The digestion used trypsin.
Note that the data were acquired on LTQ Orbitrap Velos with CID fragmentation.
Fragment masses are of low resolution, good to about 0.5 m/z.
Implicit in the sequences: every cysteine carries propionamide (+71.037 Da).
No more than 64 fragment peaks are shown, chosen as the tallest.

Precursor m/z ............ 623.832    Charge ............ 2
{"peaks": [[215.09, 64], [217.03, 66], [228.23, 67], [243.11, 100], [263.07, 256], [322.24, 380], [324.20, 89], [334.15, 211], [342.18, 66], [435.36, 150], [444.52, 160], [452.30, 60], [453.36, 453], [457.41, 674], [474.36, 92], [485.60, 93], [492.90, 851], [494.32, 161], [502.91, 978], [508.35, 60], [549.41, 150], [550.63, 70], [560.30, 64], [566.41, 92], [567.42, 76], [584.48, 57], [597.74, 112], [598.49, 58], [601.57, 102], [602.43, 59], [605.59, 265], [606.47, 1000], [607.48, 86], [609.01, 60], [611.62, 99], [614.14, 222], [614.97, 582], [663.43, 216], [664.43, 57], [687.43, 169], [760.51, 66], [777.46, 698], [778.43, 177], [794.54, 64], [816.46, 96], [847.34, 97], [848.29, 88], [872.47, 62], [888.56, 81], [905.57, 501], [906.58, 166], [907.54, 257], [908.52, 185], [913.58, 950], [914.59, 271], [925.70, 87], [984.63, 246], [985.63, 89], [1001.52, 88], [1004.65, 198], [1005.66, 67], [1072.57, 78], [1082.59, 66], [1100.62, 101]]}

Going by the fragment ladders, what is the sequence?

With m/z 623.832 and charge 2+, the precursor has a neutral mass of 1245.649 Da.

Stepping through the y ions from the C-terminus, beginning from water plus a proton (19.018):
y2 322.24: +303.22 = maybe C(+71.04) + E, or F + R, or M(+15.99) + R; order not shown
y3 435.36: +113.12 = L/I
y4 549.41: +114.05 = N
y5 663.43: +114.02 = N
y6 777.46: +114.03 = N
y7 905.57: +128.11 = K/Q
y8 1004.65: +99.08 = V
End of the y ladder to MH+: 242.01 = maybe E + L/I, or K/Q + N; order not shown

With a proton (1.007) as the starting point, the b ladder from the N-terminus reads:
b2 243.11: +242.10 = maybe E + L/I, or K/Q + N; order not shown
b3 342.18: +99.07 = V
b5 584.48: +242.30 = maybe E + L/I, or K/Q + N; order not shown
b? 1072.57: +488.09 = unidentified residues
From the end of the b ladder to the whole peptide (MH+, less water): 156.08 = R

b 1072.57 plus y 322.24 differs from the neutral mass plus two protons by 147.15 = F

These singly charged ions give only part of the sequence: <242.10>V(K/Q)NNNLFR. L is written for L/I.

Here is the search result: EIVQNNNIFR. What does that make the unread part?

242.10 = EI (calculated 242.127)
Its calculated mass is 1245.647 Da, and the precursor gives 1245.649.

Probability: 99%
Labelled peaks:
502.91 → y8 2+
777.46 → y6
614.97 → precursor-H2O 2+
905.57 → y7
453.36 → y7 2+ or b4-NH3
322.24 → y2
907.54 → b8-H2O
663.43 → y5
1004.65 → y8
778.43 → y6 13C
906.58 → y7 13C
549.41 → y4
435.36 → y3
1100.62 → y9-NH3
243.11 → b2
566.41 → b5-H2O
324.20 → b3-H2O
1072.57 → b9
1005.66 → y8 13C
342.18 → b3
760.51 → y6-NH3
215.09 → a2
794.54 → b7-H2O
452.30 → b4-H2O
664.43 → y5 13C
584.48 → b5